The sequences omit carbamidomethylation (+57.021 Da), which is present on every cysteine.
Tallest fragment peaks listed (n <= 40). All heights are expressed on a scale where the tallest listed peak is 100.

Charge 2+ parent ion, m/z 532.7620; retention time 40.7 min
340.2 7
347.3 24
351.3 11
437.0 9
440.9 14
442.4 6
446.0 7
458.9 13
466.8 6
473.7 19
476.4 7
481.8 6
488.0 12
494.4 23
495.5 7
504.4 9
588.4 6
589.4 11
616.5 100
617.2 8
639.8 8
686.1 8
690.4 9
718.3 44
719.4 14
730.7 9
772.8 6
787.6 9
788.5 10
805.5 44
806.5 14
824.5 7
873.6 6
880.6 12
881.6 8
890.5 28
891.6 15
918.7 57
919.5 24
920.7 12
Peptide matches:
* (+27.99)-RPCFESLK (very likely)
Theoretical neutral mass: 1063.5121 Da | Precursor mass error: -2.5 ppm | Share of listed intensity explained: 49% | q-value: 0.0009 | Source protein: Afamin (AFM, P43652) | Location: 507-514 | Protein's organism: Homo sapiens | Measured neutral mass: 1063.509 Da | Residues whose order the peaks leave open: P2-C3
Fragment annotation:
347.3 → y3+
440.9 → y7++
442.4 → b3+
476.4 → y4+
589.4 → b4+
690.4 → a5+
718.3 → b5+
719.4 → b5+ isotope
805.5 → b6+
806.5 → b6+ isotope
880.6 → y7+
881.6 → y7+ isotope
890.5 → a7+
918.7 → b7+
919.5 → b7+ isotope

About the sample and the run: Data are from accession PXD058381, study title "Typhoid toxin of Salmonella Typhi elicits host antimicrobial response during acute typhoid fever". Source species: Homo sapiens. The digestion used trypsin. Spectra from LTQ Orbitrap Elite, fragmentation method CID. Fragment tolerance: 0.5 m/z.